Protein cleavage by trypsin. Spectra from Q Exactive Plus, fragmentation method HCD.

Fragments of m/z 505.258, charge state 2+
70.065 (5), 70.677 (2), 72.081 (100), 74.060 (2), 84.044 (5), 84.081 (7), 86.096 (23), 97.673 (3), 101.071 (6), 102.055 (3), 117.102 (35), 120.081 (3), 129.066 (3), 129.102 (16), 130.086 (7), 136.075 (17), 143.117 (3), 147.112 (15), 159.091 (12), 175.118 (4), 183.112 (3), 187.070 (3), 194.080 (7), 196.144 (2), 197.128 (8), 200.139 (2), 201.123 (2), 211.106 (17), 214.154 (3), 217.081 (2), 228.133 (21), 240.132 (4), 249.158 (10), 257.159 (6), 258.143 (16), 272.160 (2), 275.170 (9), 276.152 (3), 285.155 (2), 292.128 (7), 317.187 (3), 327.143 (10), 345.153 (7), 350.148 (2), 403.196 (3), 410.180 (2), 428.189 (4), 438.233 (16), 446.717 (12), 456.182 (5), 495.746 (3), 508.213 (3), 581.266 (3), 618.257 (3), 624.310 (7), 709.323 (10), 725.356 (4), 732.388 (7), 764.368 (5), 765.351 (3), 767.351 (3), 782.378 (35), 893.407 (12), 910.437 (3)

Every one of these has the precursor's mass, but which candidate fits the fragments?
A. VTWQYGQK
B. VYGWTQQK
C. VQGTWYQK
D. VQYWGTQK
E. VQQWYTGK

It is C, VQGTWYQK. Ion matches (b and y): 4 for A, 3 for B, 9 for C, 5 for D and 4 for E.

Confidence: 99%
Fragment matches: imm. V at 72.08; imm. T at 74.06; imm. Q-17 at 84.04; imm. K-17 at 84.08; imm. Q at 101.07; y1-18 at 129.10; y1-17 at 130.09; imm. Y at 136.08; y1 at 147.11; imm. W at 159.09; a2 at 200.14; b2-17 at 211.11; b2 at 228.13; a3 at 257.16; y2-17 at 258.14; y2 at 275.17; b3 at 285.16; int YQ at 292.13; int GTW-18 at 327.14; int GTW at 345.15; int WY at 350.15; y3 at 438.23; y7-18^2 at 446.72; int GTWY at 508.21; y4 at 624.31; y5 at 725.36; y6-18 at 764.37; y6-17 at 765.35; y6 at 782.38; y7-17 at 893.41; y7 at 910.44